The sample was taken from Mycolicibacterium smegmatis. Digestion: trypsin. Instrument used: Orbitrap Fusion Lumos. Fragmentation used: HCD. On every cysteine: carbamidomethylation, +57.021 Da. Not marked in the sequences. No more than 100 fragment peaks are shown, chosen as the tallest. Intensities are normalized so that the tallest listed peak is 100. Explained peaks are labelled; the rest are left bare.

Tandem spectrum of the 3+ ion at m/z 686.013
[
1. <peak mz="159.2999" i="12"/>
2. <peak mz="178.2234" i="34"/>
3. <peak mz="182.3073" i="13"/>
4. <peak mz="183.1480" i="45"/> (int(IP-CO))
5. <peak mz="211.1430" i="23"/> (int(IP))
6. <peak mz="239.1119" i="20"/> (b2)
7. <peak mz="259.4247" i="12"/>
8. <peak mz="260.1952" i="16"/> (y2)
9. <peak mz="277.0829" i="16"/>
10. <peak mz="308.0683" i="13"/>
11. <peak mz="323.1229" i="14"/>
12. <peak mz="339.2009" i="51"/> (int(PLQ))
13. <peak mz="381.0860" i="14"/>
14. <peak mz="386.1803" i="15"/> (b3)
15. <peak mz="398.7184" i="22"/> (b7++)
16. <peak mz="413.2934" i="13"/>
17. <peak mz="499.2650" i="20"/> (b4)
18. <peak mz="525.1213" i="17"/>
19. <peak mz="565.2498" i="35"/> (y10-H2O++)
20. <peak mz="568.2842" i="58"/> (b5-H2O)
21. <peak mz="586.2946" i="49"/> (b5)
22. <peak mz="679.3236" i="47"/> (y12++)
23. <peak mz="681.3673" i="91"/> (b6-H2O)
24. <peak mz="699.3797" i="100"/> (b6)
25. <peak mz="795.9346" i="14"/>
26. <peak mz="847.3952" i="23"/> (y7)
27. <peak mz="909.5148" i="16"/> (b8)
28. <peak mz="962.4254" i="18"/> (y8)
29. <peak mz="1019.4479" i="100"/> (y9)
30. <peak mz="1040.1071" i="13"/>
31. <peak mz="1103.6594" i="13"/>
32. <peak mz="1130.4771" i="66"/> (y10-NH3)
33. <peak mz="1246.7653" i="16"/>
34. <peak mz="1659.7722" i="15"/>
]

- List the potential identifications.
  HTFISIPLQGDDDDEILK - high, 99%

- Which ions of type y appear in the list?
  y2, y7, y8, y9 and y12.

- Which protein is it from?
  Trehalose monomycolate exporter MmpL3 (mmpL3, A0QP27), residues 132 to 149.

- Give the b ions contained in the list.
  b2, b3, b4, b5, b6, b7 and b8.